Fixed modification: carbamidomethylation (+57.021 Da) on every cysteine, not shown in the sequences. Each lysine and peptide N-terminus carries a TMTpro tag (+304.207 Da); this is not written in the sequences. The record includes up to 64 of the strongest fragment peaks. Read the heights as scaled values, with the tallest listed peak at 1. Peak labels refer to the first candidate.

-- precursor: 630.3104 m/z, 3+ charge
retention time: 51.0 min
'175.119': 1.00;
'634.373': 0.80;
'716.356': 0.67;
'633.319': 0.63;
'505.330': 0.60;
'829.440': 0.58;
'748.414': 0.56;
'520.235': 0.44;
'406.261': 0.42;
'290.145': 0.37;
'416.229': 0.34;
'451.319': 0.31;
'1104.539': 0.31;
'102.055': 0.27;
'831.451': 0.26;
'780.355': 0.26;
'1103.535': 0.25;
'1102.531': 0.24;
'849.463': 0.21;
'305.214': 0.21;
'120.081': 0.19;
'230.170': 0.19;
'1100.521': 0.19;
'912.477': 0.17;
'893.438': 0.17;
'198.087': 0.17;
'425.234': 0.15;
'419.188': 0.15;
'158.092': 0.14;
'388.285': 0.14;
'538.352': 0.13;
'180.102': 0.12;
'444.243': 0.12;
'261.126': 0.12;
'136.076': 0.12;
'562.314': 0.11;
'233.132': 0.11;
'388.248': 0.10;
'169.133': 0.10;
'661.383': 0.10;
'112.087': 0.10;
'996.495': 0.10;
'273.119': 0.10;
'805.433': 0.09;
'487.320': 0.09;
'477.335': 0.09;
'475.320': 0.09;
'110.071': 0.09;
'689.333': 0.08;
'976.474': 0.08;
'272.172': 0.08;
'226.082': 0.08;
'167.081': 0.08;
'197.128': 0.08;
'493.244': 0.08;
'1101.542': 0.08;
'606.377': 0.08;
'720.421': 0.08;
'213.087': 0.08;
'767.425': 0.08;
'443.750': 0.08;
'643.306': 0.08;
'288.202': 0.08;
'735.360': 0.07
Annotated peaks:
y1 175.119
y2 290.145
y3 419.188
y4 520.235
y5 633.319
y6 780.355
y7 893.438
b1 406.261
b2 505.330
b3 634.373
b4 748.414
b5 849.463
b6 996.495
y1-NH3 158.092
y2-NH3 273.119
y6-CH4SO 716.356
y7-CH4SO 829.440
y8-CH4SO 976.474
b2-H2O 487.320
b5-H2O 831.451
a2 477.335
a3 606.377
a4 720.421
internal M(+15.99)L-CO 233.132
internal M(+15.99)L 261.126
Imm-E 102.055
Imm-R-NH3 112.087
cleaved tag 305.214
ID: TVENTM(+15.99)LM(+15.99)LTEDR (90%)
Molecular formula: C71[13C]7H134N18[15N]2O29S2; Precursor mass error: -7.9 ppm; Intensity explained: 64%; Cleavages seen: 12 of 12; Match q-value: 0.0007; Protein: Magnesium protoporphyrin IX methyltransferase, chloroplastic (CHLM, Q9SW18); Protein positions: 129-141; Protein's organism: Arabidopsis thaliana; Measured neutral mass: 1887.909 Da

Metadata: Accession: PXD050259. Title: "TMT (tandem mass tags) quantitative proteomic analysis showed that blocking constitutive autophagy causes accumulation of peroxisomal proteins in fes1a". The biological material was derived from Arabidopsis thaliana. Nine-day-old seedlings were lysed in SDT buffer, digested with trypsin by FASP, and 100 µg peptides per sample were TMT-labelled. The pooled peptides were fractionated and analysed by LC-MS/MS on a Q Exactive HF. The sample: material: seedlings; medium: MS solid medium. Protein cleavage by trypsin. Setup: Q Exactive HF, HCD.